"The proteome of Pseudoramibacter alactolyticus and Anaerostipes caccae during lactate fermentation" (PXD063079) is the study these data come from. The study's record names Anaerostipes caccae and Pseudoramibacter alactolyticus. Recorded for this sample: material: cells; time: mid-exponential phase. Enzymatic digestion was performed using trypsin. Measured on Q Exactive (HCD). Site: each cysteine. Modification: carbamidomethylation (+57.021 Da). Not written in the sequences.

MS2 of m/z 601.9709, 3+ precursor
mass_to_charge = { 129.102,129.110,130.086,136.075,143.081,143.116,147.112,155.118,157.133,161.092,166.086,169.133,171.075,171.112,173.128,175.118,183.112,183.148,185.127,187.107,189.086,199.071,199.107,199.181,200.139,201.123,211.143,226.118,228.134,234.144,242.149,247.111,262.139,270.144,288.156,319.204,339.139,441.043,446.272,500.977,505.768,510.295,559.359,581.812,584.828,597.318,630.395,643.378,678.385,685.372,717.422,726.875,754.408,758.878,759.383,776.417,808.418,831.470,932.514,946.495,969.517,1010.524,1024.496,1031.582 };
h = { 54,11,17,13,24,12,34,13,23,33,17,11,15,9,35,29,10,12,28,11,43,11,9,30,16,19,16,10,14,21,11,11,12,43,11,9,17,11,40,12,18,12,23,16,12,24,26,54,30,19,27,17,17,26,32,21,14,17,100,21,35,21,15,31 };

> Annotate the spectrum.
175.118 [y1]; 446.272 [y4]; 559.359 [y5]; 630.395 [y6]; 717.422 [y7]; 831.470 [y8]; 932.514 [y9]; 1031.582 [y10]; 584.828 [y11^2+]; 685.372 [y14^2+]; 758.878 [y15^2+]; 808.418 [y16^2+]; 189.086 [b2]; 288.156 [b3]; 776.417 [y16-CH4SO^2+]; 171.075 [b2-H2O]; 270.144 [b3-H2O]; 161.092 [a2]; 339.139 [int. SGGH]; 759.383 [y15^2+ isotope]

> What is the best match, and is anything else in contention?
STVM(ox)SGGHVTNSAISLAR - high

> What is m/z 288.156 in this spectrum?
Peak m/z 288.156 -> b3: the first 3 residues (STV), charge 1+.

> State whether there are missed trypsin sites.
None were missed.

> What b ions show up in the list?
b2 and b3.

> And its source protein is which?
Glycerol dehydrogenase (HMP0721_1095, E6MGG2, Pseudoramibacter alactolyticus), residues 187 to 204.